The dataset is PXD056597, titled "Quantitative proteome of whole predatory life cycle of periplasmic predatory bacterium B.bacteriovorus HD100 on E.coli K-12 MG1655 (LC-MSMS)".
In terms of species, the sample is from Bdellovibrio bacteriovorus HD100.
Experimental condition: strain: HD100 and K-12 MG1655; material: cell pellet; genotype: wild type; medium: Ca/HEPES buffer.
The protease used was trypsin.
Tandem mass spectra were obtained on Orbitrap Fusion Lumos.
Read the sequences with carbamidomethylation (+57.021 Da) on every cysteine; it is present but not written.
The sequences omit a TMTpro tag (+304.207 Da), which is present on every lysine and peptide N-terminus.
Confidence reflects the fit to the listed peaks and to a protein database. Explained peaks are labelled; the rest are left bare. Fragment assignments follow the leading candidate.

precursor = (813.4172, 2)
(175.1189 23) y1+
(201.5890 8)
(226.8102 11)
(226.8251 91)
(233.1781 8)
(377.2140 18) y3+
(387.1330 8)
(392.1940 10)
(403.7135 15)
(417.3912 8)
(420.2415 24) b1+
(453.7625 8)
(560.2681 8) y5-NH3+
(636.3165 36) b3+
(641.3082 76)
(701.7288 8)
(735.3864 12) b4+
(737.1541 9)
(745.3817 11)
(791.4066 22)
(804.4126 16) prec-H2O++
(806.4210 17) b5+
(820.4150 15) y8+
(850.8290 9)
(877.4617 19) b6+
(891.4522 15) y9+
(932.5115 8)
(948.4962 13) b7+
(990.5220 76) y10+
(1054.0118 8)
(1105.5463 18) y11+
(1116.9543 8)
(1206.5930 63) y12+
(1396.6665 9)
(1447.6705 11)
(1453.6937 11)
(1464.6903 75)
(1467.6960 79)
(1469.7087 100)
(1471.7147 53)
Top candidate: DTDVAAATAETTR, secure
PTMs: only the fixed ones
Molecular formula: C60[13C]7H113N17[15N]2O27
Calculated monoisotopic mass: 1624.8229 Da
Mass error: -1.9 ppm
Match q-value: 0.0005
Measured neutral mass: 1624.820 Da
Stretches of unproven order: T8-E10